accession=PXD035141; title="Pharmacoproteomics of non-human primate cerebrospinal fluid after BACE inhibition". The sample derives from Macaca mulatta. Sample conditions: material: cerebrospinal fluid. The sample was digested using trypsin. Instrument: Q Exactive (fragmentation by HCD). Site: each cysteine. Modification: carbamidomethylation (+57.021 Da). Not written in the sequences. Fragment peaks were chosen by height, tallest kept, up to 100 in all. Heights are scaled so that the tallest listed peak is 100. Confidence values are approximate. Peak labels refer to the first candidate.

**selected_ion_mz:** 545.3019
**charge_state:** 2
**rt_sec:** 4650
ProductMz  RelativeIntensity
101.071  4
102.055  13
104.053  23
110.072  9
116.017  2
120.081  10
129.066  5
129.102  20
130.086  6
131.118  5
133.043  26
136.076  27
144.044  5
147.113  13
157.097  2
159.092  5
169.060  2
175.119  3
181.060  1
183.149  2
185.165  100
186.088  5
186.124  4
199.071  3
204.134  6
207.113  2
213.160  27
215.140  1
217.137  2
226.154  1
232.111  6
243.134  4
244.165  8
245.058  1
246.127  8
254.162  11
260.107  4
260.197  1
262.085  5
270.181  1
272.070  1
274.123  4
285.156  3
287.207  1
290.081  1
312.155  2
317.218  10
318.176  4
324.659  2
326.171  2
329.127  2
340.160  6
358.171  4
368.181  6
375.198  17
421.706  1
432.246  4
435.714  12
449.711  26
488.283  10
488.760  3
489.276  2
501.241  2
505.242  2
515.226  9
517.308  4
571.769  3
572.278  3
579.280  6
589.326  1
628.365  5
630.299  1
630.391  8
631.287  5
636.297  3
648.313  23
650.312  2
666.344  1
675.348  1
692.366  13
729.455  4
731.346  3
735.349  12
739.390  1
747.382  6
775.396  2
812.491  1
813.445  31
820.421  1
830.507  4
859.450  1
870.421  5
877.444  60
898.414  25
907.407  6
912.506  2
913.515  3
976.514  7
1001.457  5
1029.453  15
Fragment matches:
- 147.113: y(1)
- 260.197: y(2)
- 317.218: y(3)
- 432.246: y(4)
- 579.280: y(5)
- 692.366: y(6)
- 820.421: y(7)
- 877.444: y(8)
- 976.514: y(9)
- 488.760: y(9) 2+
- 213.160: b(2)
- 270.181: b(3)
- 129.102: y(1)-H2O
- 130.086: y(1)-NH3
- 628.365: y(6)-CH4SO
- 813.445: y(8)-CH4SO
- 185.165: a(2)
- 285.156: internal VGQ
- 101.071: immonium Q
- 104.053: immonium M
Top hit: IVGQLM[Oxidation]DGLK
Probability: 99%
Modified residues: oxidation on M6 | Error: -0.7 ppm | Matched intensity: 42% | Cleavages seen: 9 of 9 | From protein: Autotaxin (ENPP2, F6YGP1) | Position in protein: 481-490 | Measured neutral mass: 1088.589 Da